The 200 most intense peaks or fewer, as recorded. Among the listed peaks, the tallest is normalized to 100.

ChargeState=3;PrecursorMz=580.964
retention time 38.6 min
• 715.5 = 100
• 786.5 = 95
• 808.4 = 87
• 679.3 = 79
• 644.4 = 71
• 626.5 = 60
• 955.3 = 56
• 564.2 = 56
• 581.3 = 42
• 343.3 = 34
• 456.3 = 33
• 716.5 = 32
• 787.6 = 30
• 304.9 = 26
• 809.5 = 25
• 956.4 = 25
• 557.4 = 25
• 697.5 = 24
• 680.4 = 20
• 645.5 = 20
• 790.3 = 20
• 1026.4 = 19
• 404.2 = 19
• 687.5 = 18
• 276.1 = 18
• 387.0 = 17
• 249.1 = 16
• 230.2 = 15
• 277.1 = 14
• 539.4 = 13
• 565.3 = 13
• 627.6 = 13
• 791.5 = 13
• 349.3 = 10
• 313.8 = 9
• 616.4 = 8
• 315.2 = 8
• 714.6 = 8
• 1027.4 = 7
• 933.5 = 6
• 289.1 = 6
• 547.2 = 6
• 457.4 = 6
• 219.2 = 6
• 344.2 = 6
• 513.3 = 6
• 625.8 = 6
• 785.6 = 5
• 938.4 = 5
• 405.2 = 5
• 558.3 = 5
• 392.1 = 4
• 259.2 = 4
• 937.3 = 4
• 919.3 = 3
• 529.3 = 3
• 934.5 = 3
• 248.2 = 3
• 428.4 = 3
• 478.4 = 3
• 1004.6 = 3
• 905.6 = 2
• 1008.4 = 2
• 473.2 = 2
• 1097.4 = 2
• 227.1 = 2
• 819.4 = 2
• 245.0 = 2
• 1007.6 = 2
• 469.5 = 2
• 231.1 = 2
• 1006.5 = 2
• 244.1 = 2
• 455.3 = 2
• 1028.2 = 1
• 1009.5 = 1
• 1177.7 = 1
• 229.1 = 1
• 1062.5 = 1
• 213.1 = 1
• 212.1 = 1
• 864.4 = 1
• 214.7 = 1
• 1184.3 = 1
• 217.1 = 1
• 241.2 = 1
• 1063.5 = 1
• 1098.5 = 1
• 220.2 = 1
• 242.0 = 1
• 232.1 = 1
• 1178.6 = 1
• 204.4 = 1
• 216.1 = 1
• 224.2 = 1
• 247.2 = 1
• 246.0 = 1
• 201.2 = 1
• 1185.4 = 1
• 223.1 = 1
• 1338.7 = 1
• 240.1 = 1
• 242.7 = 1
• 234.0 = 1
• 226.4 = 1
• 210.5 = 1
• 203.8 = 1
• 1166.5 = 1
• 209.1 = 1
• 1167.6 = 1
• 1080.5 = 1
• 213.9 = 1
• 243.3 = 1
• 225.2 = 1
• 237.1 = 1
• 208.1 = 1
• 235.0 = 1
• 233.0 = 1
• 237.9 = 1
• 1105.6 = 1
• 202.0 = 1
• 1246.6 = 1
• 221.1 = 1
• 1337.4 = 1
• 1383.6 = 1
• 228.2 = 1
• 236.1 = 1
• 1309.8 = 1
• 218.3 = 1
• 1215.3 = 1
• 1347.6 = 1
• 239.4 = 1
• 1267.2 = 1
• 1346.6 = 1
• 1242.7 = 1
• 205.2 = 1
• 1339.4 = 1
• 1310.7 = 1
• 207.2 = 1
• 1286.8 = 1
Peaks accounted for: 259.2 y2-NH3, 276.1 y2, 315.2 a1, 343.3 b1, 404.2 y3, 405.2 y3 13C, 428.4 a2, 456.3 b2, 457.4 b2 13C, 478.4 y7²⁺, 529.3 a3, 539.4 b3-H2O, 547.2 y4-NH3, 557.4 b3, 558.3 b3 13C, 564.2 y4, 565.3 y4 13C, 616.4 a4, 626.5 b4-H2O, 627.6 b4-H2O 13C, 644.4 b4, 645.5 b4 13C, 679.3 y5, 680.4 y5 13C, 687.5 a5, 697.5 b5-H2O, 715.5 b5, 716.5 b5 13C, 786.5 b6, 787.6 b6 13C, 790.3 y6-H2O, 791.5 y6-H2O 13C, 808.4 y6, 809.5 y6 13C, 933.5 b7, 934.5 b7 13C, 937.3 y7-H2O, 938.4 y7-NH3, 955.3 y7, 956.4 y7 13C, 1008.4 y8-H2O, 1009.5 y8-H2O 13C, 1026.4 y8, 1027.4 y8 13C, 1097.4 y9, 1098.5 y9 13C
Ranked matches:
1. [TMT6plex]-LLTSAAFEDC[Carbamidomethyl]QTR: 0.99
Elemental formula: C71[13C]4H122N19[15N]O25S
Explained intensity: 81%
Source protein: Mucin-2 (Muc2, Q80Z19)
Protein's organism: Mus musculus
Residues whose order the peaks leave open: T12-R13

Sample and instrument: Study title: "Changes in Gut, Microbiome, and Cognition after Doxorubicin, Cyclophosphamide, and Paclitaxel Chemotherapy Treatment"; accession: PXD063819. The sample was taken from Mus musculus. Proteolysis was carried out with trypsin. MS instrument: Orbitrap Eclipse. Expect fragment mass errors of up to 0.5 m/z.